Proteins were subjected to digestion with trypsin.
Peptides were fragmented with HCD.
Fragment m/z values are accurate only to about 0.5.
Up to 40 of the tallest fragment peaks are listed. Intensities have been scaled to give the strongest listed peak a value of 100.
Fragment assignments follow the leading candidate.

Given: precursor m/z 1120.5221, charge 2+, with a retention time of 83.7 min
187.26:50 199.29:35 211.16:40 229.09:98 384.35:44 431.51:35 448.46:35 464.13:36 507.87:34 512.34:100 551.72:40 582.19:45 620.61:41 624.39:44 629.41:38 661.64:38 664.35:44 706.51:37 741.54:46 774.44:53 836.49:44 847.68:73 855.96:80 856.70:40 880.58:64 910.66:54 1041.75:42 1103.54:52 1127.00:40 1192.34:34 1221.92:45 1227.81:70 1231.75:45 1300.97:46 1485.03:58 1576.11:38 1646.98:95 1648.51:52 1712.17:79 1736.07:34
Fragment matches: 774.44 [y7], 1192.34 [y11], 855.96 [y15++], 229.09 [b2 +VE], 211.16 [b2-H2O], 512.34 [b5-H2O]
Rank 1: VEVTTPEEYM[Oxidation]GDVIGDLNSR (fairly high)
Modified residues: oxidation on M10
Formula: C94H150N24O37S
Calculated mass: 2239.0314 Da
Share of listed intensity explained: 20%
Bonds covered: 4 of 19
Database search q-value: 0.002
Observed mass: 2239.030 Da
Order taken from the database: V1-E2, V3-T5, P6-Y9, M10-V13, I14-R20